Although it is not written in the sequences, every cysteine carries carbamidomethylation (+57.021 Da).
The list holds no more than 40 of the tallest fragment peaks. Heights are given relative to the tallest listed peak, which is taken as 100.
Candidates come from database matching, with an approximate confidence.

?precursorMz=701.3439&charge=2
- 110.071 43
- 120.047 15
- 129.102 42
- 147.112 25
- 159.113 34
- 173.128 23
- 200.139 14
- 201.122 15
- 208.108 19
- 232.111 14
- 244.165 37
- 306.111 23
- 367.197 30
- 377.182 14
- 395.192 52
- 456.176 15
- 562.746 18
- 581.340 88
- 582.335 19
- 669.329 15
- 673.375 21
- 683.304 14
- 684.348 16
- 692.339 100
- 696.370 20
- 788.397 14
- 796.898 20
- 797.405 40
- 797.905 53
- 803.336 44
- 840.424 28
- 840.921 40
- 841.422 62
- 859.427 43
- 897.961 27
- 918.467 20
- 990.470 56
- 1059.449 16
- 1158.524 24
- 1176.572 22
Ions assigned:
* 692.339 = p-H2O++
* 581.340 = y5
* 841.422 = y7-H2O
* 990.470 = y8
* 395.192 = b4-NH3
* 803.336 = b7-H2O
* 859.427 = y7
* 110.071 = immonium H
* 129.102 = y1-H2O
* 147.112 = y1
* 1176.572 = y10
* 696.370 = y6
* 208.108 = b2-H2O
* 562.746 = b10-H2O++
Ranking:
* QPSVMYDPSHLK, probability 99%
Elemental formula: C62H96N16O19S; Precursor error: -1.8 ppm; Protein's organism: Bacteroides intestinalis; Neutral mass: 1400.673 Da; Order taken from the database: Q1-P2, S3-V4, P8-L11

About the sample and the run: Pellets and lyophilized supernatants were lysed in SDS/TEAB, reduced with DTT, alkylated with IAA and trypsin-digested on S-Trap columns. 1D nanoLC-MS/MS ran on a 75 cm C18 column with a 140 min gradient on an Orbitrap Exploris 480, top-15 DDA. Proteolytic enzyme: trypsin. How were the spectra acquired? On Orbitrap Exploris 480, using HCD.